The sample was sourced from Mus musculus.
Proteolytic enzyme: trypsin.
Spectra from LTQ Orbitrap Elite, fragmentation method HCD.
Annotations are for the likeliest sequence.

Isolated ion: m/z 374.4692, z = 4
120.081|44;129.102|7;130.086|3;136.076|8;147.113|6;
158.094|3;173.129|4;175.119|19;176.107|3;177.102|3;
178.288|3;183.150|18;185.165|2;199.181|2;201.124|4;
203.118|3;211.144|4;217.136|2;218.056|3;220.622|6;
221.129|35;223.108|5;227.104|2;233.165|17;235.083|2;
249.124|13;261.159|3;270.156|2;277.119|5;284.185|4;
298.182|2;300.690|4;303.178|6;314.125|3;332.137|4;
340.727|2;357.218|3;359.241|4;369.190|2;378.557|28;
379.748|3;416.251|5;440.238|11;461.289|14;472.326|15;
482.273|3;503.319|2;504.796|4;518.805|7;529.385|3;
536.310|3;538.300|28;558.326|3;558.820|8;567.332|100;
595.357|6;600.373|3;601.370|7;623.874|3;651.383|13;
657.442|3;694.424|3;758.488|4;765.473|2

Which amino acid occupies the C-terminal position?
Arginine, R.

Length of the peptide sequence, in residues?
A total of 12 residues.

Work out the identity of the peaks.
175.119 y1 +R
303.178 y2 +Q
440.238 y3 +H
220.622 y3 2+
270.156 y4 2+ +V
765.473 y6 +LI
461.289 y7 2+ +R
518.805 y8 2+ +D
567.332 y9 2+ +P
378.557 y9 3+
623.874 y10 2+ +L
416.251 y10 3+
249.124 b2 +TF
158.094 y1-NH3
558.326 y9-H2O 2+
558.820 y9-NH3 2+
221.129 a2
183.150 int LP-CO
211.144 int LP
233.165 int FL-CO
261.159 int FL
369.190 int PDR
482.273 int LPDR
595.357 int PDRLI
694.424 int PDRLIV
120.081 imm(F)

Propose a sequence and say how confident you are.
TFLPDRLIVHQR
Match probability: 0.90
Competing matches: TFLPDRLLVHQR (prob. 0.05)
The I/L forms fit the peaks equally well.

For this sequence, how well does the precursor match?
The theoretical m/z is 374.4689, which gives an error of +0.7 ppm.

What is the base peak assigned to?
The peak at m/z 567.332 is the ion y9 2+, which here means the last 9 residues (PDRLIVHQR), charge 2+.